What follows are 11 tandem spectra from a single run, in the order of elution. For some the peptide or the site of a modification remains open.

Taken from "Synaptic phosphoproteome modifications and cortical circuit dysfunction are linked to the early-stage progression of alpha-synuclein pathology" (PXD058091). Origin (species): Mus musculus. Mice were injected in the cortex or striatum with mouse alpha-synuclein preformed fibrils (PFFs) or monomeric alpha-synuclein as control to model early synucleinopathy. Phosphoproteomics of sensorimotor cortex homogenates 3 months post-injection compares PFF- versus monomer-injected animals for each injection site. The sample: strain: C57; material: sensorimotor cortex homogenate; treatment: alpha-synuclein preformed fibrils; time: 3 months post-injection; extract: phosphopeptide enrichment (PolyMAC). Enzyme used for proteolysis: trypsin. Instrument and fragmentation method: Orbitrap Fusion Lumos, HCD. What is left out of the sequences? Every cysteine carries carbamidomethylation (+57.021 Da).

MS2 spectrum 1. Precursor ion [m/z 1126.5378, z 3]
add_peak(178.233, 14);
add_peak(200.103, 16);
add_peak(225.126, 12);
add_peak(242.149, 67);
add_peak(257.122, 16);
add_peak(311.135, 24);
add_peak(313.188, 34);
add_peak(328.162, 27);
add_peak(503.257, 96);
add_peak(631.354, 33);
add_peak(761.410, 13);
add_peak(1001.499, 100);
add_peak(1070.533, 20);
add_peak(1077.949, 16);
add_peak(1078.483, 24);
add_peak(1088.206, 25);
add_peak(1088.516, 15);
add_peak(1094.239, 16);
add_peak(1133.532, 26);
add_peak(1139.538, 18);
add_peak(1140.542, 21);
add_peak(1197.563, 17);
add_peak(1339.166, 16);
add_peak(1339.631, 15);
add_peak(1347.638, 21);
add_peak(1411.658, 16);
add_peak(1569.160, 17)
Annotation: 200.103: int QA, 225.126: b2-NH3, 242.149: b2, 257.122: int QQ, 313.188: b3, 328.162: int QAQ, 503.257: y5, 631.354: y6, 1001.499: y10, 1070.533: y11-H3PO4
Proposed sequence: IQAQQQATKPSKEVSGPNETSS(+79.97)PGSEKPSGSR, 0.35; alternatively IQAQQQATKPSKEVSGPNETS(+79.97)SPGSEKPSGSR, 0.05; alternatively IQAQQQATKPSKEVS(+79.97)GPNETSSPGSEKPSGSR, 0.05; alternatively IQAQQQATKPS(+79.97)KEVSGPNETSSPGSEKPSGSR, 0.05

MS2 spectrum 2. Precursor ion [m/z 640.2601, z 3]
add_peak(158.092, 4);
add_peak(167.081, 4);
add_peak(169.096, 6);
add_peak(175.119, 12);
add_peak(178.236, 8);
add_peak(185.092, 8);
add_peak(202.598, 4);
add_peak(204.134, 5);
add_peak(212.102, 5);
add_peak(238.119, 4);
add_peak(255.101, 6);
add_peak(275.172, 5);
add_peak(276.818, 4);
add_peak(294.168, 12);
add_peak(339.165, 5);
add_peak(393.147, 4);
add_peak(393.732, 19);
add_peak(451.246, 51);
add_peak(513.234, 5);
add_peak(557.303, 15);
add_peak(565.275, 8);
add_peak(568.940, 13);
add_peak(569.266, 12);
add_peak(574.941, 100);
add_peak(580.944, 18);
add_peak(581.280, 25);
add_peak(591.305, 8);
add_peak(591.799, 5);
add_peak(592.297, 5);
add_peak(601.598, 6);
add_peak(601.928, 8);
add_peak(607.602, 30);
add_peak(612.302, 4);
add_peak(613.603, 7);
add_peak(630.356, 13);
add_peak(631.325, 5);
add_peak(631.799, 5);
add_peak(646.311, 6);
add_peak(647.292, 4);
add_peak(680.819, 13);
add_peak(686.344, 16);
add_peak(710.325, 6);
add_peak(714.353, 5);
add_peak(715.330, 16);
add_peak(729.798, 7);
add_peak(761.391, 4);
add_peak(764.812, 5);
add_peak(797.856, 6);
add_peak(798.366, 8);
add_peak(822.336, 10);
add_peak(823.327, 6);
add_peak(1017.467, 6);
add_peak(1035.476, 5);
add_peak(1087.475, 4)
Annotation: 158.092: y1-NH3, 175.119: y1, 294.168: b2, 393.732: y7++, 451.246: y8++, 565.275: y10-H2O++, 607.602: prec-H3PO4+++, 630.356: y6, 646.311: y12++, 680.819: y13-H3PO4++, 729.798: y13++
Proposed sequence: RHS(+79.97)S(+79.97)GSMDDRPSISAR, 0.65; alternatively RHS(+79.97)SGS(+79.97)MDDRPSISAR, 0.25

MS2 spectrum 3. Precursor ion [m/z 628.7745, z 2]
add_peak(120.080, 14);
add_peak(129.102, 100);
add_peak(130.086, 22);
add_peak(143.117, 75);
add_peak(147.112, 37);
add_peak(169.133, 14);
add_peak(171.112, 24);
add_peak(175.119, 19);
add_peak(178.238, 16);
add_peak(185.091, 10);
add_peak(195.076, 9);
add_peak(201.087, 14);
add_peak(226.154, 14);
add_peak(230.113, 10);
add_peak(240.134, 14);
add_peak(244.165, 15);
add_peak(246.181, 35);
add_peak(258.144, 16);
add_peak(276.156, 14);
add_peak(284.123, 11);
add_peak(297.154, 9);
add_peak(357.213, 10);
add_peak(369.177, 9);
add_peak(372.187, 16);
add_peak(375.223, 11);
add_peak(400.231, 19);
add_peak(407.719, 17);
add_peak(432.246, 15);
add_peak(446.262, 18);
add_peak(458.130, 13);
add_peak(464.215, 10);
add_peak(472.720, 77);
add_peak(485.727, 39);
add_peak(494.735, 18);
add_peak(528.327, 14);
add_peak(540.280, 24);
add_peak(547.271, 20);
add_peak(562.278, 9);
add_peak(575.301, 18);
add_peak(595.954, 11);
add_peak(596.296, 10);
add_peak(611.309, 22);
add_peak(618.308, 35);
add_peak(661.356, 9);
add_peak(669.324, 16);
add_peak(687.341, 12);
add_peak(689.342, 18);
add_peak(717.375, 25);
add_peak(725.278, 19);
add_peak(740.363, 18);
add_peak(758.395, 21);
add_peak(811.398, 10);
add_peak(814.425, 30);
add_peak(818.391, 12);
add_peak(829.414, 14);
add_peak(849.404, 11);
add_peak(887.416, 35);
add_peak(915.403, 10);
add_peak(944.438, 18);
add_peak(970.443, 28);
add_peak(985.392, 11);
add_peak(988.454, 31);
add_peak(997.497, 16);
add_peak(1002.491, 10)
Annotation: 129.102: y1-H2O, 130.086: y1-NH3, 143.117: a2, 147.112: y1, 171.112: b2, 244.165: a3, 246.181: y2, 357.213: y3-H2O, 375.223: y3, 446.262: y4, 494.735: y9-H3PO4++, 575.301: y5, 689.342: y6, 818.391: y7, 887.416: y8-H3PO4, 985.392: y8, 988.454: y9-H3PO4
Proposed sequence: GITS(+79.97)ENEAEVK, 0.98
Error: +0.9 ppm
Intensity explained: 38%

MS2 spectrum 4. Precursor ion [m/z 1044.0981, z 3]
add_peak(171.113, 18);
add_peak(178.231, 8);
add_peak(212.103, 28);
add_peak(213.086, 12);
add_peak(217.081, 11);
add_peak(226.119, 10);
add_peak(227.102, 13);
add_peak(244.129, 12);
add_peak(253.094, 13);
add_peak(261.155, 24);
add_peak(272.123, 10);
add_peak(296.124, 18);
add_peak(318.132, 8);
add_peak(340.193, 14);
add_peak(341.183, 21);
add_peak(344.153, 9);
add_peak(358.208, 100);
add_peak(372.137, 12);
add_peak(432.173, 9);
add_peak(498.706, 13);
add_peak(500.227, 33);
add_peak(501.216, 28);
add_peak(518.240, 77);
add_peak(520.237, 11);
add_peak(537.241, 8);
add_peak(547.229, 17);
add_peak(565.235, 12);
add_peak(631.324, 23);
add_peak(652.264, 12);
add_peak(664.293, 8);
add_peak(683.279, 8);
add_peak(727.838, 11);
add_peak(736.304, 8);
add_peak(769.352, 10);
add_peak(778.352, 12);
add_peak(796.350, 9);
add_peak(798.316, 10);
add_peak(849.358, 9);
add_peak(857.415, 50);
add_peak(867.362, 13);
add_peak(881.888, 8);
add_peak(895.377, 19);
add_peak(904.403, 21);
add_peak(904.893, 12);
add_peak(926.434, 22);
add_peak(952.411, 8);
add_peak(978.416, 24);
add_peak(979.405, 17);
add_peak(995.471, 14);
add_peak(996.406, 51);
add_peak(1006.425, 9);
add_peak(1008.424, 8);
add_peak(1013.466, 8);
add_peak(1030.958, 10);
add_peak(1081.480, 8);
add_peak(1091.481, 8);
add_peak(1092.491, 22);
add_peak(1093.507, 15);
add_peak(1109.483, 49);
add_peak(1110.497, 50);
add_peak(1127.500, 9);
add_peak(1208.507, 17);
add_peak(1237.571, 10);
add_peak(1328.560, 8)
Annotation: 171.113: a2, 212.103: int NP, 213.086: int PD, 217.081: int SE, 227.102: int PE, 244.129: y2-NH3, 261.155: y2, 296.124: b3-H2O, 318.132: int SET, 341.183: y3-NH3, 358.208: y3, 432.173: int SSQE, 498.706: b10++, 500.227: y4-H2O, 501.216: y4-NH3, 518.240: y4, 537.241: a6, 547.229: b6-H2O, 565.235: b6, 631.324: y5, 652.264: b7, 769.352: b15-NH3++, 849.358: b9-H2O, 857.415: y7, 867.362: b9, 926.434: y8-H3PO4, 996.406: b10, 1013.466: y9-H3PO4, 1091.481: b11-H2O, 1109.483: b11, 1208.507: y10, 1237.571: b12
Proposed sequence: TPDGGHSSQEIKSETSS(+79.97)NPSS(+79.97)PEICPNK, 0.45; alternatively TPDGGHSSQEIKSETS(+79.97)SNPSS(+79.97)PEICPNK, 0.20; alternatively TPDGGHSSQEIKS(+79.97)ETSSNPSS(+79.97)PEICPNK, 0.10; alternatively TPDGGHSSQEIKSET(+79.97)SSNPSS(+79.97)PEICPNK, 0.10

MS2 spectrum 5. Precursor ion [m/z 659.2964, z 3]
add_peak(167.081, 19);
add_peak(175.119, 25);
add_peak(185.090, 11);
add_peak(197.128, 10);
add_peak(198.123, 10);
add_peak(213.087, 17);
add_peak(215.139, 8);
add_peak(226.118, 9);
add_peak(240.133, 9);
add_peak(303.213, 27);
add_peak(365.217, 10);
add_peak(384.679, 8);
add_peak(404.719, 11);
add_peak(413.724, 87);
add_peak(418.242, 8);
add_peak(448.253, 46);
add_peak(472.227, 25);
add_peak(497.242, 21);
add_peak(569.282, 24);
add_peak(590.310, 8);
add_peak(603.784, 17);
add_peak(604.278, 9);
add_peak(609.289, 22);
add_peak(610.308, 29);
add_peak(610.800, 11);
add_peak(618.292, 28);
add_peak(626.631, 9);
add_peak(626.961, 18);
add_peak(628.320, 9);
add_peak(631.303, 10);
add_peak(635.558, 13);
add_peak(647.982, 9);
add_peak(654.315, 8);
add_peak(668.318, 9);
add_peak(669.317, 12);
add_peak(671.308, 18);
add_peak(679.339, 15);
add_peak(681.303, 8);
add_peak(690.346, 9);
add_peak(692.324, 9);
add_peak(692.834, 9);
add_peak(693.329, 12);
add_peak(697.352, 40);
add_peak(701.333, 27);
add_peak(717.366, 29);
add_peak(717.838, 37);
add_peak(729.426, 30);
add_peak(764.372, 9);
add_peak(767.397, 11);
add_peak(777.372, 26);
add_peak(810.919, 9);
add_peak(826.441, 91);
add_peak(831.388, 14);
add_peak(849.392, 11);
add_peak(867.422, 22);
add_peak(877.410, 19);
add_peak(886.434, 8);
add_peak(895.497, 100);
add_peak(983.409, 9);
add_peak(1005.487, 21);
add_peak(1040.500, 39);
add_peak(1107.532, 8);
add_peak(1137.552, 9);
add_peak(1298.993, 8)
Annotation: 303.213: y2, 365.217: y6++, 418.242: y3, 448.253: y8-H3PO4++, 497.242: y8++, 729.426: y6, 895.497: y8-H3PO4, 983.409: b9
Proposed sequence: TSSKESS(+79.97)PVPS(+79.97)PTLDRK, 0.35; alternatively T(+79.97)SSKESSPVPS(+79.97)PTLDRK, 0.20; alternatively TS(+79.97)SKESSPVPS(+79.97)PTLDRK, 0.15; alternatively TSS(+79.97)KESSPVPS(+79.97)PTLDRK, 0.15

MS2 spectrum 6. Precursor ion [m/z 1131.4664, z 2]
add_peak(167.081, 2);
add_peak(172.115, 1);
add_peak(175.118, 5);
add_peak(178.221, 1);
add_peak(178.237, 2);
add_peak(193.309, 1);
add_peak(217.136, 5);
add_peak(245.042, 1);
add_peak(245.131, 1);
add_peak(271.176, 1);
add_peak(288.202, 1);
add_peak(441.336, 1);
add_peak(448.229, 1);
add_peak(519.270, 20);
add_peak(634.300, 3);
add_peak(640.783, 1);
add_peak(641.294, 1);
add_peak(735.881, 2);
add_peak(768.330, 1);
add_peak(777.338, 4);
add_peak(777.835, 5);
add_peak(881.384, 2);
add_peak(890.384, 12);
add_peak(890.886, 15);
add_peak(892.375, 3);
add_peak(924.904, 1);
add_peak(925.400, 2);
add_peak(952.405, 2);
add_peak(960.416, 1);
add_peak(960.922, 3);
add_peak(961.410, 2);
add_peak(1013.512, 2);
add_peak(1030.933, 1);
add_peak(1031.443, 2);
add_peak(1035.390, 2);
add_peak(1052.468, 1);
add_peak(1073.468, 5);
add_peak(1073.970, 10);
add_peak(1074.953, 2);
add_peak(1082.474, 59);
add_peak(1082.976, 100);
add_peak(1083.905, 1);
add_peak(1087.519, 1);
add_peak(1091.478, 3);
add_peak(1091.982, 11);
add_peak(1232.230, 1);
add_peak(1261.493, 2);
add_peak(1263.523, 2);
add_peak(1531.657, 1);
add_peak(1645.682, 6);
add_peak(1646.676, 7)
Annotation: 175.118: y1, 217.136: a2, 245.131: b2, 271.176: y2-NH3, 288.202: y2, 448.229: y3, 519.270: y4, 634.300: y5, 640.783: y10++, 768.330: y13-H2O++, 777.338: y13++, 777.835: y13++ M+1, 881.384: y15-H2O++, 890.384: y15++, 890.886: y15++ M+1, 892.375: y7, 924.904: y16-H3PO4++, 925.400: y16-H3PO4++ M+1, 960.416: y17-H3PO4++, 960.922: y17-H3PO4++ M+1, 1031.443: y8-NH3, 1035.390: b18-H2O++, 1082.474: prec-H3PO4++, 1082.976: prec-H3PO4++ M+1, 1263.523: y10-NH3, 1645.682: b15-H3PO4, 1646.676: b15-H3PO4 M+1
Proposed sequence: MIAS(+79.97)PEGSETMREEDACLR, 0.95
Error: +0.8 ppm
Intensity explained: 82%

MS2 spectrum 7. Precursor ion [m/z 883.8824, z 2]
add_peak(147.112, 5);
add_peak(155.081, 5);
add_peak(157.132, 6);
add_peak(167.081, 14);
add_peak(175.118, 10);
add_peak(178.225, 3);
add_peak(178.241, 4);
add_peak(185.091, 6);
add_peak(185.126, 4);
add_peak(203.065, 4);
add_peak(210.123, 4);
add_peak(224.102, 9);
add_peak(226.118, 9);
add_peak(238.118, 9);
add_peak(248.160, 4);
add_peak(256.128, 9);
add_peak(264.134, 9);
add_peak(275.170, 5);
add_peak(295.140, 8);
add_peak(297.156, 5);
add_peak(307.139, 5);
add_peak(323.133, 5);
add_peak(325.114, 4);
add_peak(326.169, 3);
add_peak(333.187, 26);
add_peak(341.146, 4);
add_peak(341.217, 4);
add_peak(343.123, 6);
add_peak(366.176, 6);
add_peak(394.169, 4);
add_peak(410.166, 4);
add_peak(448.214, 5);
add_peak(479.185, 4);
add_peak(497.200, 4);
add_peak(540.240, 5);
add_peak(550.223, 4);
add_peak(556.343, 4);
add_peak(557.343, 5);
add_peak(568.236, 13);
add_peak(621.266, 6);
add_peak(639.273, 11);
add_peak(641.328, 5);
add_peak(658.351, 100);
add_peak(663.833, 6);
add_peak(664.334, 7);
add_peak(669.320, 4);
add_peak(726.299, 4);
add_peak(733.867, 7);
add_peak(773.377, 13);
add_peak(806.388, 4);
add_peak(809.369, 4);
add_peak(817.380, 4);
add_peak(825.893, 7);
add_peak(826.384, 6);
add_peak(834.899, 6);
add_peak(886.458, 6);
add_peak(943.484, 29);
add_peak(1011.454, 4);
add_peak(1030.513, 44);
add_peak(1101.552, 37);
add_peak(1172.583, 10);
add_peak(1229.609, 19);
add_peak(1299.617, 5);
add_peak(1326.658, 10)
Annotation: 155.081: int PG, 175.118: y1, 203.065: b2, 226.118: int PGA, 297.156: int PGAA, 326.169: int LDP, 333.187: y3, 343.123: b4-H3PO4, 448.214: y4, 497.200: b6-H3PO4, 568.236: b7-H3PO4, 639.273: b8-H3PO4, 641.328: y6-NH3, 658.351: y6, 663.833: y14++, 664.334: y14++ M+1, 726.299: b9-H3PO4, 733.867: y16-H3PO4++, 773.377: y7, 834.899: prec-H3PO4++, 886.458: y8, 943.484: y9, 1030.513: y10, 1101.552: y11, 1172.583: y12, 1229.609: y13, 1326.658: y14
Proposed sequence: DSAS(+79.97)PGAASGLDPLDSAR, 0.98
Error: -1.0 ppm
Intensity explained: 67%

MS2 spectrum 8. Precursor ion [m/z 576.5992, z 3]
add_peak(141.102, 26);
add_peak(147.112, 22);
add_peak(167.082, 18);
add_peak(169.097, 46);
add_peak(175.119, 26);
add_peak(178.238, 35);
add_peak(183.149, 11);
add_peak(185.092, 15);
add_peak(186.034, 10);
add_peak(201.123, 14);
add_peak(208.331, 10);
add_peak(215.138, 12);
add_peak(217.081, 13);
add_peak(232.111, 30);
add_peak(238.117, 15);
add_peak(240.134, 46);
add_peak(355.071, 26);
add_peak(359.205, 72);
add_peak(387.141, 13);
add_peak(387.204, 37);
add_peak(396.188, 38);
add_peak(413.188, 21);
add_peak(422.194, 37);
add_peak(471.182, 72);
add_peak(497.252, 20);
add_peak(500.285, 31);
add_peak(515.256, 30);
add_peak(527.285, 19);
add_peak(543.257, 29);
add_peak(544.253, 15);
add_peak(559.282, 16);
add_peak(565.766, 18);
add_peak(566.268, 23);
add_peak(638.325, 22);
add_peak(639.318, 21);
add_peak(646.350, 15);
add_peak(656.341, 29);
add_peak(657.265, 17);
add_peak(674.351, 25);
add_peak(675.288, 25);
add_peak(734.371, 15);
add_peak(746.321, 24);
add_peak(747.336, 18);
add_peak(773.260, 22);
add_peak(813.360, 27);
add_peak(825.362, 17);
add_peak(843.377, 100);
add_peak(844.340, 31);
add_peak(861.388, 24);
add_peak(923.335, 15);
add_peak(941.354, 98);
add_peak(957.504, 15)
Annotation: 141.102: int PA-CO, 167.082: int SP-H2O, 169.097: int PA, 175.119: y1, 185.092: int SP, 201.123: b2, 240.134: int PAA, 359.205: y3, 387.141: y6++, 387.204: int PAAF, 422.194: y8-H3PO4++, 471.182: y8++, 500.285: int PAAFL, 515.256: y5-H3PO4, 527.285: b6, 656.341: b7-H2O, 674.351: b7, 675.288: y6-H3PO4, 746.321: y7-H3PO4, 773.260: y6, 843.377: y8-H3PO4, 923.335: y8-H2O, 941.354: y8
Proposed sequence: LSSPAAFLPACSS(+79.97)PSR, 0.90; alternatively LSSPAAFLPACS(+79.97)SPSR, 0.10
Error: +0.5 ppm
Intensity explained: 59%

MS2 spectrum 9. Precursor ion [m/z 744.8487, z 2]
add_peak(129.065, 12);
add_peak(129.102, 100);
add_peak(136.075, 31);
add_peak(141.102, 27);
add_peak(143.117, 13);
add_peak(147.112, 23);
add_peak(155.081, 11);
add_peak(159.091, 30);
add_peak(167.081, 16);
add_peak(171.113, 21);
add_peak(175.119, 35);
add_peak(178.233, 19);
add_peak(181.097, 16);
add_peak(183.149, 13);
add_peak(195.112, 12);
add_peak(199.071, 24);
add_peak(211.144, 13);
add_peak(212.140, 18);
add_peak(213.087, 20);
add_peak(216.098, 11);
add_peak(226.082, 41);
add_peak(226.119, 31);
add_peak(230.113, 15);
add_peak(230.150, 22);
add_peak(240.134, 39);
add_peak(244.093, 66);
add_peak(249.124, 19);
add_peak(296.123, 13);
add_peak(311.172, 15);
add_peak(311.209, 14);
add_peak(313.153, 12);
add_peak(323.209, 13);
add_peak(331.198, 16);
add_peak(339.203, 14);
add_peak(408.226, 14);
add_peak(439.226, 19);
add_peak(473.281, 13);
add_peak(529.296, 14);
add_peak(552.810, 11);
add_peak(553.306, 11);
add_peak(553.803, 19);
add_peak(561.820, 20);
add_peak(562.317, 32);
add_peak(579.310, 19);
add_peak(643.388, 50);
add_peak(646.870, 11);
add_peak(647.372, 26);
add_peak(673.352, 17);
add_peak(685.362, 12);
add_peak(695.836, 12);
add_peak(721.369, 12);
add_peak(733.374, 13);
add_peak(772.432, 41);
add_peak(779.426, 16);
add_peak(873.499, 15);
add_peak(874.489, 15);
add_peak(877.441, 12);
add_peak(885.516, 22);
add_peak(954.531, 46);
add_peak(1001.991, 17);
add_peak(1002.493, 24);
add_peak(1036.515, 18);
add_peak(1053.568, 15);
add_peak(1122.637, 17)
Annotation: 143.117: a2, 171.113: b2, 175.119: y1, 240.134: b3-H3PO4, 339.203: b4-H3PO4, 473.281: y4, 643.388: y6, 772.432: y7, 885.516: y8, 954.531: y9-H3PO4
Proposed sequence: VAS(+79.97)VS(+79.97)LEGLNLAR, 0.99
Error: +2.8 ppm
Intensity explained: 21%

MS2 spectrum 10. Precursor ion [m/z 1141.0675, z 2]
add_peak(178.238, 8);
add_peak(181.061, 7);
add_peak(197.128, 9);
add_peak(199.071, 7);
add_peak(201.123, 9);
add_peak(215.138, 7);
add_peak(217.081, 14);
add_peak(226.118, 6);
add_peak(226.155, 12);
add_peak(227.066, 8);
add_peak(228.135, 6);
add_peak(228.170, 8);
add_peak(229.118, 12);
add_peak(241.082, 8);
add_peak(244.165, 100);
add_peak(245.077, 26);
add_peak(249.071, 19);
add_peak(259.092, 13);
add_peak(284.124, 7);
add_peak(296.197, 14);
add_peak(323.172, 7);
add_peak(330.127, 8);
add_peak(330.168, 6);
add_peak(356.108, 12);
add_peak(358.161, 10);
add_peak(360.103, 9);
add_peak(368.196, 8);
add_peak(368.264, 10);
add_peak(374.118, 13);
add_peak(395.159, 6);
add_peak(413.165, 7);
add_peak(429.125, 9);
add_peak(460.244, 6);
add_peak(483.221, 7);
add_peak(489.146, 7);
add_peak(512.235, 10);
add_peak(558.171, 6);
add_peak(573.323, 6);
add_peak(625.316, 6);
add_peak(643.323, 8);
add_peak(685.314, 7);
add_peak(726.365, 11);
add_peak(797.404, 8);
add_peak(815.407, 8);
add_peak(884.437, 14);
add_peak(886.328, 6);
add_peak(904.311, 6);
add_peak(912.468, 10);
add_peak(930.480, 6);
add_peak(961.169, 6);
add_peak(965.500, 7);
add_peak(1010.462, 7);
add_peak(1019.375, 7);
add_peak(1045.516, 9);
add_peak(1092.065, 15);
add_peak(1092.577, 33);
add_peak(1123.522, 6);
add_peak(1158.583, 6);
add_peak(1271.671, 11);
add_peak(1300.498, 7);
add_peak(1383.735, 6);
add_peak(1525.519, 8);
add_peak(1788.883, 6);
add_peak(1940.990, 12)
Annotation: 226.155: y2-H2O, 228.170: b2, 244.165: y2, 330.168: int LTD, 356.108: int DEE-H2O, 358.161: int LDE, 374.118: int DEE, 460.244: y4, 573.323: y5, 912.468: b9-H3PO4, 930.480: y8, 1010.462: b9, 1045.516: y9, 1092.065: prec-H3PO4++, 1092.577: prec-H3PO4++ M+1, 1123.522: b10, 1158.583: y10, 1271.671: y11
Proposed sequence: KVS(+79.97)VSESNVLLDEEVLTDPK, 0.35; alternatively KVSVS(+79.97)ESNVLLDEEVLTDPK, 0.30; alternatively KVSVSES(+79.97)NVLLDEEVLTDPK, 0.25

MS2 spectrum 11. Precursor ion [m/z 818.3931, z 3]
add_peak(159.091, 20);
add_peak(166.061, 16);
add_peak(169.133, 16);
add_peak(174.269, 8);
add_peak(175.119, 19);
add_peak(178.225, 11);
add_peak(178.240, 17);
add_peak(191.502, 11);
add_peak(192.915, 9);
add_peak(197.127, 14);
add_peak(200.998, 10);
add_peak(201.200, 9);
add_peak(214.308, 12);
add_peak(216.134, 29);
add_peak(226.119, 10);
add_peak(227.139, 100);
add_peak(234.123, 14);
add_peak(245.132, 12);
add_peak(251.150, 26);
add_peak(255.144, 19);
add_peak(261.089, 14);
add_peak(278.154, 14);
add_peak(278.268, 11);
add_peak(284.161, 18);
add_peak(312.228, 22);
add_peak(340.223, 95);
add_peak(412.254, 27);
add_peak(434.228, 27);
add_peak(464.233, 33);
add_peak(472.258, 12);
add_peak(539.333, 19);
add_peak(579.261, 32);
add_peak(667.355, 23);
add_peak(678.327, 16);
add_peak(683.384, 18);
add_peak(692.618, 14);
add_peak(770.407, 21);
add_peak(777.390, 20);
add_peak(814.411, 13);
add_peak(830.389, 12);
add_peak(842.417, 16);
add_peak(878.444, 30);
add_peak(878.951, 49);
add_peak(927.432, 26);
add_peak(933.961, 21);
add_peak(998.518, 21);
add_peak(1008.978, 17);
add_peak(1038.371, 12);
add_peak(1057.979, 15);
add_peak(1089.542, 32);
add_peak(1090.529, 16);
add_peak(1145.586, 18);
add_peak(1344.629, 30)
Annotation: 159.091: Imm-W, 169.133: int PV-CO, 197.127: int PV, 216.134: int SK, 227.139: b2, 245.132: int IM, 261.089: int ME, 278.154: y2, 284.161: int PVS, 312.228: a3, 340.223: b3, 412.254: int PVSK, 464.233: y3, 579.261: y4, 678.327: y5, 777.390: y6, 830.389: b14-NH3++, 878.444: y15-H3PO4++, 878.951: y15-H3PO4++ M+1, 927.432: y15++, 1089.542: y9, 1344.629: y11-H3PO4
Proposed sequence: (+42.01)-ALIMEPVSKWS(+79.97)PSQVVDWMK, 0.95
Error: +0.1 ppm
Intensity explained: 58%